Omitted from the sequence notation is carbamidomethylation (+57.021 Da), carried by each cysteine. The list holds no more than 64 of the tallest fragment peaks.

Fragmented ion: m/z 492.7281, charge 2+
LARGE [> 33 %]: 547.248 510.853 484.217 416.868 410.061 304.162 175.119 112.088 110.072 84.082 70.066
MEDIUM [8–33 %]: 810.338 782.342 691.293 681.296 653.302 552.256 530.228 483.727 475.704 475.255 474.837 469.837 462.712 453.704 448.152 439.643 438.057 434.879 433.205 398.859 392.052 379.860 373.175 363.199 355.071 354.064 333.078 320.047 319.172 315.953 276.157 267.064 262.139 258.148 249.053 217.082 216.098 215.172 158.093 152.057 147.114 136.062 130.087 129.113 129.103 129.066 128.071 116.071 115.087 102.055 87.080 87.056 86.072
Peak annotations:
175.12: y1 +R
304.16: y2 +E
433.21: y3 +E
691.29: y5 +EE
552.26: b4
681.30: b5 +E
810.34: b6 +E
158.09: y1-NH3
276.16: b2-H2O
653.30: a5
782.34: a6
483.73: parent-H2O^2
484.22: parent-NH3^2
102.06: Imm-E
110.07: Imm-H
112.09: Imm-R-NH3
129.11: Imm-R
Putative peptide: HREEEER
Reliability: 80%
Next best: something else [20%]

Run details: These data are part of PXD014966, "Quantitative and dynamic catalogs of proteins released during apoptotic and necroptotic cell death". organism=Homo sapiens. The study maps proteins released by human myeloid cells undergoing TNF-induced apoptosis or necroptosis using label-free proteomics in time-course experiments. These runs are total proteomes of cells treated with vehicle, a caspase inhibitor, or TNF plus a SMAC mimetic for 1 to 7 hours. Sample conditions: time: 7 h; method: label-free. The protein sample was treated with trypsin for digestion. The peptide ions were fragmented by HCD.